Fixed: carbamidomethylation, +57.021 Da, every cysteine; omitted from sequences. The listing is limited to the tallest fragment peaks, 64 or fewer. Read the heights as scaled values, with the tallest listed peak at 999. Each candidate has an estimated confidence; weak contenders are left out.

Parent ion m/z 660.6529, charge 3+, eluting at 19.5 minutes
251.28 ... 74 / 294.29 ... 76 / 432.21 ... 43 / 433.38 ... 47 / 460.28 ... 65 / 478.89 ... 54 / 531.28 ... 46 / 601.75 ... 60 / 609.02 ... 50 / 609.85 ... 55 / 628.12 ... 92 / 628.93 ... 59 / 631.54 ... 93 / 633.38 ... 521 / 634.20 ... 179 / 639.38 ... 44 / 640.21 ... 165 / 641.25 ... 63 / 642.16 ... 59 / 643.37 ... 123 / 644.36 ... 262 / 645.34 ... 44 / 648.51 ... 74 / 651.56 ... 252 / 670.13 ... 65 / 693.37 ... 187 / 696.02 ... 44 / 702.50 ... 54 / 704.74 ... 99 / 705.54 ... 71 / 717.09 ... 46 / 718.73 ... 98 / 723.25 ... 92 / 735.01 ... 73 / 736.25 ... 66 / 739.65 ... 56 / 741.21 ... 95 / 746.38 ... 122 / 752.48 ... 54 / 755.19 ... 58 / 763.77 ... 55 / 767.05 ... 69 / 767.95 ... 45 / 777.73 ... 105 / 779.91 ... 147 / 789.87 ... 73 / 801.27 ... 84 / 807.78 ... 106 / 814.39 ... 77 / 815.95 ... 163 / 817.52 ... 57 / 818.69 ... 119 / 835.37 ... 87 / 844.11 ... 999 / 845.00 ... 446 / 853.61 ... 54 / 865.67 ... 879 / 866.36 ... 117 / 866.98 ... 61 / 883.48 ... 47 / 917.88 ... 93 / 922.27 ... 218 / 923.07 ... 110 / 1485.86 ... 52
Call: HLVEVDSSRQQEYDFK
How sure: 99%
Molecular formula: C86H130N24O30; Theoretical neutral mass: 1978.9385 Da; Mass error: -0.8 ppm; Intensity explained: 44%; Backbone bonds with an ion: 8 of 15; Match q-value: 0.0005; Observed mass: 1978.937 Da; Residues whose order the peaks leave open: E4-D6, S7-Q11, Y13-D14
Peak annotations:
251.28 ... 74 "b2" / 294.29 ... 76 "y2" / 432.21 ... 43 "n/a" / 433.38 ... 47 "n/a" / 460.28 ... 65 "n/a" / 478.89 ... 54 "n/a" / 531.28 ... 46 "n/a" / 601.75 ... 60 "n/a" / 609.02 ... 50 "n/a" / 609.85 ... 55 "n/a" / 628.12 ... 92 "n/a" / 628.93 ... 59 "n/a" / 631.54 ... 93 "b11-H2O²⁺" / 633.38 ... 521 "n/a" / 634.20 ... 179 "n/a" / 639.38 ... 44 "n/a" / 640.21 ... 165 "b11²⁺" / 641.25 ... 63 "n/a" / 642.16 ... 59 "n/a" / 643.37 ... 123 "n/a" / 644.36 ... 262 "y10²⁺" / 645.34 ... 44 "n/a" / 648.51 ... 74 "n/a" / 651.56 ... 252 "n/a" / 670.13 ... 65 "n/a" / 693.37 ... 187 "b6" / 696.02 ... 44 "b12-H2O²⁺" / 702.50 ... 54 "n/a" / 704.74 ... 99 "b12²⁺" / 705.54 ... 71 "n/a" / 717.09 ... 46 "n/a" / 718.73 ... 98 "n/a" / 723.25 ... 92 "n/a" / 735.01 ... 73 "n/a" / 736.25 ... 66 "n/a" / 739.65 ... 56 "n/a" / 741.21 ... 95 "n/a" / 746.38 ... 122 "n/a" / 752.48 ... 54 "n/a" / 755.19 ... 58 "n/a" / 763.77 ... 55 "n/a" / 767.05 ... 69 "n/a" / 767.95 ... 45 "n/a" / 777.73 ... 105 "b13-H2O²⁺ or b13-NH3²⁺" / 779.91 ... 147 "n/a" / 789.87 ... 73 "n/a" / 801.27 ... 84 "n/a" / 807.78 ... 106 "n/a" / 814.39 ... 77 "n/a" / 815.95 ... 163 "y13²⁺" / 817.52 ... 57 "n/a" / 818.69 ... 119 "n/a" / 835.37 ... 87 "b14-NH3²⁺ or b14-H2O²⁺" / 844.11 ... 999 "b14²⁺" / 845.00 ... 446 "n/a" / 853.61 ... 54 "n/a" / 865.67 ... 879 "y14²⁺" / 866.36 ... 117 "n/a" / 866.98 ... 61 "n/a" / 883.48 ... 47 "n/a" / 917.88 ... 93 "b15²⁺" / 922.27 ... 218 "y15²⁺" / 923.07 ... 110 "n/a" / 1485.86 ... 52 "n/a"

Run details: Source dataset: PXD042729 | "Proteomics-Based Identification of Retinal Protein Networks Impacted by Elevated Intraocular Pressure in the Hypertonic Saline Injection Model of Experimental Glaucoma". This sample is of Rattus norvegicus origin. Sample details: strain: Brown Norway; material: retina; health: ocular hypertension; treatment: hypertonic saline episcleral vein injection; time: 3 weeks after ocular hypertension. Proteins were proteolysed with trypsin. Data were collected on LTQ Orbitrap Velos. Fragment masses are of low resolution, good to about 0.5 m/z.